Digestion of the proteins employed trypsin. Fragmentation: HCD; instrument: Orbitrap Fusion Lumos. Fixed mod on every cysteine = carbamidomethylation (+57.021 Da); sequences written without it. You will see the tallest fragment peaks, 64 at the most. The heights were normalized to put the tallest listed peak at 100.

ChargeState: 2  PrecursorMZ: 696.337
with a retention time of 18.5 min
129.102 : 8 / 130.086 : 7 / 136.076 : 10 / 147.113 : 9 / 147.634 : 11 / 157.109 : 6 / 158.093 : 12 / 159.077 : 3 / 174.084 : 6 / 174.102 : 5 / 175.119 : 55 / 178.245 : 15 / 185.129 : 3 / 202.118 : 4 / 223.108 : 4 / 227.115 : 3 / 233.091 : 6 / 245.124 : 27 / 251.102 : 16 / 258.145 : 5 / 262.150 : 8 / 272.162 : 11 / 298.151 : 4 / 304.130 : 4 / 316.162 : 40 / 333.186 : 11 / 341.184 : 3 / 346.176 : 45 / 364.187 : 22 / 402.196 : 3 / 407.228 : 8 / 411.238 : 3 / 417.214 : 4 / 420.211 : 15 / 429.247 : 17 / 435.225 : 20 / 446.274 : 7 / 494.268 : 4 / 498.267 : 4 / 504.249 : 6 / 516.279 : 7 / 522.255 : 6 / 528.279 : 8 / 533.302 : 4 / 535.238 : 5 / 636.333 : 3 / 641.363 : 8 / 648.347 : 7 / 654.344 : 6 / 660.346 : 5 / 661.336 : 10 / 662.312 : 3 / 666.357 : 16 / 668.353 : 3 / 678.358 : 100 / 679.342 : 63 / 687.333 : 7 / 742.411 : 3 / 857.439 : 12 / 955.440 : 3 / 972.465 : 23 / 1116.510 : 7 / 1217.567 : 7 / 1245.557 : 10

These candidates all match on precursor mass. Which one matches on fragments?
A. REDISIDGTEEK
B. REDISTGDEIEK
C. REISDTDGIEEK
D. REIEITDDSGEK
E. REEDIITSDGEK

D fits best. b and y ions matched in the spectrum: 3 for A, 3 for B, 3 for C, 10 for D and 5 for E.

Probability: 0.99
Assigned peaks:
mz,ion
147.113,y1
420.211,y4
535.238,y5
528.279,b4
641.363,b5
742.411,b6
857.439,b7
972.465,b8
1116.510,b10
1245.557,b11
129.102,y1-H2O
130.086,y1-NH3
258.145,y2-H2O
402.196,y4-H2O
1217.567,y11-H2O
955.440,b8-NH3
687.333,precursor-H2O^2+